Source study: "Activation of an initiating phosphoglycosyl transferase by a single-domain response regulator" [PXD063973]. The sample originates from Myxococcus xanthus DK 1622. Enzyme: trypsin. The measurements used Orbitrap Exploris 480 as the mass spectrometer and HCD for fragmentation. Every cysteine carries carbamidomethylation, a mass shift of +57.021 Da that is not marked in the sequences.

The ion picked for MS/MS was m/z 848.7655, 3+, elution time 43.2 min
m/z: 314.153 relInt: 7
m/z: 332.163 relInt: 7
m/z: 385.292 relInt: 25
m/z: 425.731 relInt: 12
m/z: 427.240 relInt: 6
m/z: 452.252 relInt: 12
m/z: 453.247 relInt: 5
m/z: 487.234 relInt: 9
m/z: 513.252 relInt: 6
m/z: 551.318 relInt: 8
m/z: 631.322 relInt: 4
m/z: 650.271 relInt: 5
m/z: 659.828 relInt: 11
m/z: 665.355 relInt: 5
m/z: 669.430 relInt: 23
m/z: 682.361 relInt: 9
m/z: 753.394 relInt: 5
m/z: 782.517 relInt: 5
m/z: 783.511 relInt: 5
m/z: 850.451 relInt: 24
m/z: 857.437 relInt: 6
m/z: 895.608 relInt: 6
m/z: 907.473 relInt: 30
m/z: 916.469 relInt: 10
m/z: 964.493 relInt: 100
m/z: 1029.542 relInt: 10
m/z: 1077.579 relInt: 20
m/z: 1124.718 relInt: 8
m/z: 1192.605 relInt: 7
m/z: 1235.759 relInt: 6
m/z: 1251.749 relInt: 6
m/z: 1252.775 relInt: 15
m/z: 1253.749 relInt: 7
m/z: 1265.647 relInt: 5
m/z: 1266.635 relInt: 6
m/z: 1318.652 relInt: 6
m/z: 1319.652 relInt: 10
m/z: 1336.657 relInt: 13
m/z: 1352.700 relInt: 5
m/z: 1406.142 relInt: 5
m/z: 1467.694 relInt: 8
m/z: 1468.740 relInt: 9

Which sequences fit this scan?
1) LGANSLLSCIYSGMIGGPAMVSFAK 90%

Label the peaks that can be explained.
y(8)^2+	425.731
y(4)	452.252
y(5)	551.318
y(6)	682.361
y(7)	753.394
y(8)	850.451
y(9)	907.473
y(10)	964.493
b(10)	1029.542
y(11)	1077.579
b(11)	1192.605
y(13)	1265.647
b(13)-H2O	1318.652
b(13)	1336.657
b(14)	1467.694

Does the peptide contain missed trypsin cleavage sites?
None were missed.